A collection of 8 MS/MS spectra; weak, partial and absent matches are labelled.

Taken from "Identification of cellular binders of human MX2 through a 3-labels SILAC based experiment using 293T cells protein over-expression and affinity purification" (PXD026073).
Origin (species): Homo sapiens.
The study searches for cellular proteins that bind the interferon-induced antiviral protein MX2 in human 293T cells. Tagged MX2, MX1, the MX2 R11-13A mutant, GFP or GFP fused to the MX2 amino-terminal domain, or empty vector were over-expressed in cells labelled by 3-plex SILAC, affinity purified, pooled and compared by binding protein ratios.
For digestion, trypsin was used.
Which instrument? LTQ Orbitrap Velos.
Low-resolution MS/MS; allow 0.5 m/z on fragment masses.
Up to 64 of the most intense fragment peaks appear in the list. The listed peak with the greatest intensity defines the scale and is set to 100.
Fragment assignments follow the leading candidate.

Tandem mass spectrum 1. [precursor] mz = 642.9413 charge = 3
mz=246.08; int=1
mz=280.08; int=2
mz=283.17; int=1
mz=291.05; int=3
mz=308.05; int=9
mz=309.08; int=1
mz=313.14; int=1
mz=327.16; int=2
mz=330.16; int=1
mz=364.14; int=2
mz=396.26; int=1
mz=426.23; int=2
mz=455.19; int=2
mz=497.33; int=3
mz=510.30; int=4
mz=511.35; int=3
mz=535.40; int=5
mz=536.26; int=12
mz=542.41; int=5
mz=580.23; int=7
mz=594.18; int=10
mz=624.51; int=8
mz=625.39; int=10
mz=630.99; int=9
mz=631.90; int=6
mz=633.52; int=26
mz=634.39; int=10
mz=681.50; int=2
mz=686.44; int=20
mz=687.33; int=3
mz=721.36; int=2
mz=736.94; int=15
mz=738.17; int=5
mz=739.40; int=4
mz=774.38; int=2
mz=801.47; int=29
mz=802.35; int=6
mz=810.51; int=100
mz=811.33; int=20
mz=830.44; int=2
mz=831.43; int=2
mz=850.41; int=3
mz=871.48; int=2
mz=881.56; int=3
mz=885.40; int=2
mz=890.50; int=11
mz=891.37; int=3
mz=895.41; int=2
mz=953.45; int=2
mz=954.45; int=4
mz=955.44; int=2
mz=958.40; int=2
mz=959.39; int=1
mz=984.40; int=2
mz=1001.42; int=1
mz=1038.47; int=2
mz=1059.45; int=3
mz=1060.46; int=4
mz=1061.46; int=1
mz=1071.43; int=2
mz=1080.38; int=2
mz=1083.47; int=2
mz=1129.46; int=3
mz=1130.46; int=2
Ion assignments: b_2 (308.05), y_14(3+) (594.18), a_5 (625.39), y_11(2+) (686.44), y_6 (721.36), y_12(2+) (736.94), y_13-H2O(2+) (801.47), y_13(2+) (810.51), y_7 (850.41), y_14(2+) (890.50), b_8-H2O (1059.45)
Top candidate: FC[Carbamidomethyl]FTPH[Carbamidomethyl]TEEGC[Carbamidomethyl]LSER
ID confidence: tentative, 55%
Also possible: FC[Carbamidomethyl]FTPHTE[Carbamidomethyl]EGC[Carbamidomethyl]LSER (speculative, 20%)

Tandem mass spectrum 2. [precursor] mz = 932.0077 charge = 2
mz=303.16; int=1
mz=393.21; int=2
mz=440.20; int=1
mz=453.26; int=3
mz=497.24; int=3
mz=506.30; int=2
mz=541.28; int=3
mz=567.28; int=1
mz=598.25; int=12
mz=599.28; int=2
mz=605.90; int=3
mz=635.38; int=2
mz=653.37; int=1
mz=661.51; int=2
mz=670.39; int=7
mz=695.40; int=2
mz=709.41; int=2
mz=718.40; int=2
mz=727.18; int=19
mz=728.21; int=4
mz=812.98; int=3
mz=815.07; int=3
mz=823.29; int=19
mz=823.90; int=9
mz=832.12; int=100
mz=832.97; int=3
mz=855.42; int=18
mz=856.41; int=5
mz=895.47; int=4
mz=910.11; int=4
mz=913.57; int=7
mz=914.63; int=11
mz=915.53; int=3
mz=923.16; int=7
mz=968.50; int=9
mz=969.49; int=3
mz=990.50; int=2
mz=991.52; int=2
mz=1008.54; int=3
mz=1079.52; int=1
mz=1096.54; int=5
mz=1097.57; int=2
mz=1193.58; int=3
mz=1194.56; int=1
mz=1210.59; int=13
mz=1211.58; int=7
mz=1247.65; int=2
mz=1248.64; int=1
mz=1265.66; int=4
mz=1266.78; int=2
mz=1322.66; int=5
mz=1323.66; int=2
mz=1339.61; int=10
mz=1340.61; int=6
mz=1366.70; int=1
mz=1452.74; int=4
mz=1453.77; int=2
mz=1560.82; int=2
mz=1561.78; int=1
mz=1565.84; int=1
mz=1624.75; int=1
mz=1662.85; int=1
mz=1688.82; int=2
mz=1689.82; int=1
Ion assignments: y_2 (303.16), b_4-H2O (393.21), y_3 (497.24), b_5-H2O (506.30), y_4 (598.25), y_4 iso1 (599.28), y_9(2+) (605.90), b_6-H2O (635.38), b_6 (653.37), y_10(2+) (670.39), y_5 or y_11(2+) (727.18), y_13-H2O(2+) or y_13-NH3(2+) (823.29), y_13(2+) (832.12), y_6 (855.42), y_6 iso1 (856.41), b_8 (895.47), prec-H2O(2+) (923.16), y_7 (968.50), y_7 iso1 (969.49), b_9-H2O (990.50), b_9 (1008.54), y_8 (1096.54), y_8 iso1 (1097.57), y_9-NH3 (1193.58), y_9-NH3 iso1 (1194.56), y_9 (1210.59), y_9 iso1 (1211.58), b_11-H2O (1247.65), b_11 (1265.66), b_11 iso1 (1266.78), y_10-NH3 (1322.66), y_10-NH3 iso1 (1323.66), y_10 (1339.61), y_10 iso1 (1340.61), b_12 (1366.70), y_11 (1452.74), y_11 iso1 (1453.77), b_13 (1560.82), b_13 iso1 (1561.78), b_14 (1688.82), b_14 iso1 (1689.82)
Top candidate: SLPLLENQIKETH[Carbamidomethyl]QR
ID confidence: fair, 75%

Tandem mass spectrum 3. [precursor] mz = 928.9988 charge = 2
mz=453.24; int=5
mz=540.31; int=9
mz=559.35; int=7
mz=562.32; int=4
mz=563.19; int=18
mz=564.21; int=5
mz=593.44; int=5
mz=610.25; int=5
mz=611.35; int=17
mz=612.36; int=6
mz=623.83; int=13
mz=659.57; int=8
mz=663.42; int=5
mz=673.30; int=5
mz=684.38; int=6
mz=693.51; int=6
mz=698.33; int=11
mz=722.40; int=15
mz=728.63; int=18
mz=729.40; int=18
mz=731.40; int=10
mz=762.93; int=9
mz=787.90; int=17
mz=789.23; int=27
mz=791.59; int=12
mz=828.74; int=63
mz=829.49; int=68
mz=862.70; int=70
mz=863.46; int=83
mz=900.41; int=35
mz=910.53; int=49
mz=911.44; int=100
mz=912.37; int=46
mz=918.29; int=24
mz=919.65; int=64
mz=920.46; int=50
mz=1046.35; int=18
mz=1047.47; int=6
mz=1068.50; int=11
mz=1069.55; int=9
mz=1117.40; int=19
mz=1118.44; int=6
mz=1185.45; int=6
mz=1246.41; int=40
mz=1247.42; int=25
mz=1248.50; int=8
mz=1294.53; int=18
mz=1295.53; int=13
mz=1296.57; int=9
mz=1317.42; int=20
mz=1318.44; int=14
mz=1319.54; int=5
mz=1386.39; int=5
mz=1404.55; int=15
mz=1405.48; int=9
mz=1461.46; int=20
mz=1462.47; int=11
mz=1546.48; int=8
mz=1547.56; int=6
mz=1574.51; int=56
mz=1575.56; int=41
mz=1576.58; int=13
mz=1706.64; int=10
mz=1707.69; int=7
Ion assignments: y_4 (453.24), y_5 (540.31), b_10(2+) (559.35), b_5 (563.19), b_5 iso1 (564.21), y_6 (611.35), y_6 iso1 (612.36), b_11(2+) (623.83), y_7-H2O or b_14-H2O(2+) (722.40), b_14(2+) (731.40), b_15(2+) (787.90), b_7 (789.23), y_15(2+) (828.74), b_8 (918.29), prec-H2O(2+) (919.65), b_9 (1046.35), b_9 iso1 (1047.47), y_10 (1068.50), y_10 iso1 (1069.55), b_10 (1117.40), b_10 iso1 (1118.44), b_11 (1246.41), b_11 iso1 (1247.42), y_12 (1294.53), y_12 iso1 (1295.53), b_12 (1317.42), b_12 iso1 (1318.44), b_13-H2O (1386.39), b_13 (1404.55), b_13 iso1 (1405.48), b_14 (1461.46), b_14 iso1 (1462.47), b_15 (1574.51), b_15 iso1 (1575.56), b_16 (1706.64), b_16 iso1 (1707.69)
Top candidate: AEAER[Label:13C(6)]PEEQAEASGLK[Label:2H(4)]K[Label:2H(4)]
ID confidence: firm, 99%

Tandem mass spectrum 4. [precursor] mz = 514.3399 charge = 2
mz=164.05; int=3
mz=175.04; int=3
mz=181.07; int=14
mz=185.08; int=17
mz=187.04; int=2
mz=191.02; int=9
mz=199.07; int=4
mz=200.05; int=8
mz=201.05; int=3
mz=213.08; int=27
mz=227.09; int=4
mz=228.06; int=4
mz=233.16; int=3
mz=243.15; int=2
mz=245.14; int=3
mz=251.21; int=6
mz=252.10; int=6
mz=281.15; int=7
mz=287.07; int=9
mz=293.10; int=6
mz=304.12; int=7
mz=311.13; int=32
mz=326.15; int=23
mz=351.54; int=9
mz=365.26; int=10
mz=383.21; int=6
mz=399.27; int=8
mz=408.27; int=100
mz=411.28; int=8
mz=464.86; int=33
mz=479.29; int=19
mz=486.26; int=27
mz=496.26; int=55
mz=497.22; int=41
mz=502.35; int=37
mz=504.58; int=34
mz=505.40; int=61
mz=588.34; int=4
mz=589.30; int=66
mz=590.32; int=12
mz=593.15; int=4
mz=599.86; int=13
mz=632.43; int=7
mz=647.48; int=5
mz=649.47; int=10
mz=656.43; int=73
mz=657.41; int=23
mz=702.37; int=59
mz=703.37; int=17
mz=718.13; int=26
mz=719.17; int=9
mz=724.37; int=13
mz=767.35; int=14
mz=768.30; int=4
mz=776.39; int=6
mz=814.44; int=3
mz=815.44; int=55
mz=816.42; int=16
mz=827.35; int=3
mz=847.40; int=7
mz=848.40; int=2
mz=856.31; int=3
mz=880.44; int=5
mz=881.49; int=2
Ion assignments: y_1-NH3 (164.05), y_1 (181.07), a_2 (185.08), b_2 (213.08), y_2 (252.10), b_3 (326.15), y_3 (365.26), y_7(2+) (408.27), a_4 (411.28), y_8(2+) (464.86), y_4 (502.35), prec-H2O(2+) (505.40), y_5 (589.30), y_5 iso1 (590.32), y_6 (702.37), y_6 iso1 (703.37), b_7 (776.39), y_7 (815.44), y_7 iso1 (816.42), b_8 (847.40), b_8 iso1 (848.40)
Top candidate: VLLLSHLAR[Label:13C(6)]
ID confidence: firm, 99%

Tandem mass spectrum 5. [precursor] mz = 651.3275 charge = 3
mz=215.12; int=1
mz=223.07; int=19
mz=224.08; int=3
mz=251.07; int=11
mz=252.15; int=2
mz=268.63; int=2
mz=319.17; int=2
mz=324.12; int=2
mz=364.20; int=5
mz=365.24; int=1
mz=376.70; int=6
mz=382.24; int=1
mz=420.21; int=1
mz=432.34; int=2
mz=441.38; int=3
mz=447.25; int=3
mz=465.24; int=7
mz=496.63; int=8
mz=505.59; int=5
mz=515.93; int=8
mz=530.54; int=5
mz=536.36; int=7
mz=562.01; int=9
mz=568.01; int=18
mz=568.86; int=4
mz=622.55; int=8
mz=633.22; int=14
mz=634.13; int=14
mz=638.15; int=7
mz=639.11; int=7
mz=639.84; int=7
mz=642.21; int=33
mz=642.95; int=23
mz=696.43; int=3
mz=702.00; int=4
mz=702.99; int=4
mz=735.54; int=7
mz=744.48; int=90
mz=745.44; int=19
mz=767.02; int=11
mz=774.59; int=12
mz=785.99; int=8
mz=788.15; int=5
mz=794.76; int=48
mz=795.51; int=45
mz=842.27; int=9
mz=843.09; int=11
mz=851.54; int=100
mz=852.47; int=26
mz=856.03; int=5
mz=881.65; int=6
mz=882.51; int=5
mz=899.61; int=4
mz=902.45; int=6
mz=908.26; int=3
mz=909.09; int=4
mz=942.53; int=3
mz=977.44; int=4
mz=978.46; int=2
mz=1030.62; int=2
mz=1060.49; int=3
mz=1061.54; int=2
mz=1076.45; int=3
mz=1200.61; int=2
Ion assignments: a_2 (223.07), b_2 (251.07), b_3 (364.20), b_3 iso1 (365.24), y_6(2+) (376.70), y_7(2+) (441.38), b_4-H2O (447.25), b_4 (465.24), y_12(3+) or y_8-H2O(2+) (496.63), y_14-H2O(3+) or b_5 (562.01), y_14(3+) (568.01), a_6 (633.22), y_12(2+) (744.48), y_13-H2O(2+) (785.99), y_13(2+) (794.76), y_14(2+) (851.54), b_15(2+) (899.61), b_8 (942.53), b_10 (1200.61)
Top candidate: SYLTPVR[Label:13C(6)15N(4)]DEESESQR[Label:13C(6)15N(4)]K[Label:13C(6)15N(2)]
ID confidence: firm, 99%

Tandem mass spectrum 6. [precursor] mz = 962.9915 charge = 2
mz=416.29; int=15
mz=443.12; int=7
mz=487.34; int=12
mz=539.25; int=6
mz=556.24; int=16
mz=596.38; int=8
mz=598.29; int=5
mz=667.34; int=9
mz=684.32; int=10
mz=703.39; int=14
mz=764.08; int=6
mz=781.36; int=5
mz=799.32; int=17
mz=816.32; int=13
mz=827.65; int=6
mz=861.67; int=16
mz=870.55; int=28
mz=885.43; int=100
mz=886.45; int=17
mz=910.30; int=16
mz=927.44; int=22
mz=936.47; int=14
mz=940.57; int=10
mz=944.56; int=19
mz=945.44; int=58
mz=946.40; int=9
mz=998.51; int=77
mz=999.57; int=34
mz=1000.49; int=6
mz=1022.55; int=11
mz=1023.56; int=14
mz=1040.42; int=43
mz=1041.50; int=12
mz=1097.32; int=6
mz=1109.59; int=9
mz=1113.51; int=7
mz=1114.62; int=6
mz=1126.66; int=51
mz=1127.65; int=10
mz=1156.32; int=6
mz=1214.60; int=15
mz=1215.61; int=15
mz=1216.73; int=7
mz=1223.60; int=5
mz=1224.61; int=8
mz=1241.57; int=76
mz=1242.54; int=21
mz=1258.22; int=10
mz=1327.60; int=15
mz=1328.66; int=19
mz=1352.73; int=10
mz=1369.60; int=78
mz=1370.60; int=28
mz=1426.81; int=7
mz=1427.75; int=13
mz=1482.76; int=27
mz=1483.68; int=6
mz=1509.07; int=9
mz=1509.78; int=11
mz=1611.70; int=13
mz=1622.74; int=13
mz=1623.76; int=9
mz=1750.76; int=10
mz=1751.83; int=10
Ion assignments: y_3 (416.29), b_4 (443.12), y_4 (487.34), b_5-NH3 (539.25), b_5 (556.24), y_5-H2O (598.29), b_6-NH3 (667.34), b_6 (684.32), y_6 (703.39), b_7-H2O (781.36), b_7 (799.32), y_7 (816.32), y_15(2+) (870.55), y_8 (885.43), y_8 iso1 (886.45), b_8-NH3 (910.30), b_8 (927.44), y_9 (998.51), y_9 iso1 (999.57), b_9-H2O (1022.55), b_9 (1040.42), b_9 iso1 (1041.50), y_10-NH3 or b_10 (1109.59), y_10 (1126.66), y_10 iso1 (1127.65), y_11-H2O (1223.60), y_11-NH3 (1224.61), y_11 (1241.57), y_11 iso1 (1242.54), y_12-NH3 (1352.73), y_12 (1369.60), y_12 iso1 (1370.60), y_13 (1482.76), y_13 iso1 (1483.68), b_14 (1509.78), y_14 (1611.70), b_15 (1622.74), b_15 iso1 (1623.76), b_16 (1750.76), b_16 iso1 (1751.83)
Top candidate: GQQEIQDQLS[Dehydrated]LSEALQR
ID confidence: fair, 80%
Also possible: GQQEIQDQLSLSE[Dehydrated]ALQR (speculative, 10%)

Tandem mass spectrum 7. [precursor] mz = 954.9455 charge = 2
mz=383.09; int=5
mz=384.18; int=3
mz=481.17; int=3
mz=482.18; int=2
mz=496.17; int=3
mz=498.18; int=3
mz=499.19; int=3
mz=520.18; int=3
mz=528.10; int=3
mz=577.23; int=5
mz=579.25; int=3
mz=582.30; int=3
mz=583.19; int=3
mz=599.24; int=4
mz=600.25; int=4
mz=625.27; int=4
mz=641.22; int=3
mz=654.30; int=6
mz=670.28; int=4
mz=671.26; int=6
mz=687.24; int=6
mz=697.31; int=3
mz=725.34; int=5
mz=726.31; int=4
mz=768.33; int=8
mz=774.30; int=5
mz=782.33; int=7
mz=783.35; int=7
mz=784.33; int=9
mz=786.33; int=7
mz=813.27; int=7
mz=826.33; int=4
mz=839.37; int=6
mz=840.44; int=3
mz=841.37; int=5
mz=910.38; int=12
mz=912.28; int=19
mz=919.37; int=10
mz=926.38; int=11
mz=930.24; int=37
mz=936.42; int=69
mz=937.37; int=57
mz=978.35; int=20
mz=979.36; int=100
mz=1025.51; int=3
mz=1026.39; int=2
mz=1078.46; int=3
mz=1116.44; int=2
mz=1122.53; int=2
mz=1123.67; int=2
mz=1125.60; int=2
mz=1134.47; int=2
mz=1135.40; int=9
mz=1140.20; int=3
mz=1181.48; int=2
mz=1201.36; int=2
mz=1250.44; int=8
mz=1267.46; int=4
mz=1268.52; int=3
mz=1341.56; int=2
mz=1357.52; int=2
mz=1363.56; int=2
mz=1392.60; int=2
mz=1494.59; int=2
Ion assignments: b_5-H2O (528.10), y_5 (583.19), b_6-H2O (641.22), y_6 (654.30), b_7 (774.30), b_8-H2O (813.27), b_9-H2O (912.28), b_9 (930.24), y_9 (979.36), y_10 (1078.46), b_11-H2O (1122.53), y_11 (1135.40), y_12 (1250.44), y_13 (1363.56)
Top candidate: SLDDDLDGVPLDATEDSK[Label:2H(4)]
ID confidence: firm, 99%

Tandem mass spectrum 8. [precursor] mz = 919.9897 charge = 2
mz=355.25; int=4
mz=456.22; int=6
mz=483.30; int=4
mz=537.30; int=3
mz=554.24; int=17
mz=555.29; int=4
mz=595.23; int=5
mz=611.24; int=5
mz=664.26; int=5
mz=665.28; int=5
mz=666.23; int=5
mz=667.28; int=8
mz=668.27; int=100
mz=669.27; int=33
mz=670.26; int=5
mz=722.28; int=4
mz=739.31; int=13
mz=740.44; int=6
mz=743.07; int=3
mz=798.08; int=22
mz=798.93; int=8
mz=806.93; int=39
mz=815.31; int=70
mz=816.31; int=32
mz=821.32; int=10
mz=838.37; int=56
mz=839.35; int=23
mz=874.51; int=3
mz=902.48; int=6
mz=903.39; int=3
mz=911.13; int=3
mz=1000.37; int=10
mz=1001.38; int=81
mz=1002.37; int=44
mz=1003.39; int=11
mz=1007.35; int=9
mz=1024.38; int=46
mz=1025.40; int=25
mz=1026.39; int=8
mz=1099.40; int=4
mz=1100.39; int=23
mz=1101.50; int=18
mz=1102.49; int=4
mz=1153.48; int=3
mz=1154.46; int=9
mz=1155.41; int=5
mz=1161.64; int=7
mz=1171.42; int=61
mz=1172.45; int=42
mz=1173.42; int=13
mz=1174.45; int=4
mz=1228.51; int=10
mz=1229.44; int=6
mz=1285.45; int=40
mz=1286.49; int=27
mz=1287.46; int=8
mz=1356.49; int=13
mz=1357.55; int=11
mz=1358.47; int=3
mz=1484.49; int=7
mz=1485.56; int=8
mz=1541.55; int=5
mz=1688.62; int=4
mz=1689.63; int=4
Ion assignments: b_3 (355.25), y_4 (456.22), b_4 (483.30), b_5-NH3 (537.30), b_5 (554.24), b_5 iso1 (555.29), b_6 (611.24), y_6 (668.27), y_6 iso1 (669.27), b_7-NH3 (722.28), b_7 (739.31), b_7 iso1 (740.44), y_14-H2O(2+) (798.08), y_14(2+) (806.93), y_7 (815.31), y_7 iso1 (816.31), b_8-NH3 (821.32), b_8 (838.37), b_8 iso1 (839.35), y_8 (1001.38), y_8 iso1 (1002.37), b_9-NH3 (1007.35), b_9 (1024.38), b_9 iso1 (1025.40), y_9 (1100.39), y_9 iso1 (1101.50), b_10-H2O (1153.48), b_10-NH3 (1154.46), b_10-NH3 iso1 (1155.41), b_10 (1171.42), b_10 iso1 (1172.45), y_10 (1228.51), y_10 iso1 (1229.44), y_11 (1285.45), y_11 iso1 (1286.49), y_12 (1356.49), y_12 iso1 (1357.55), b_14 (1541.55), b_15 (1688.62), b_15 iso1 (1689.63)
Top candidate: IIQQAGQVWFPDSAFK[Label:2H(4)]
ID confidence: firm, 99%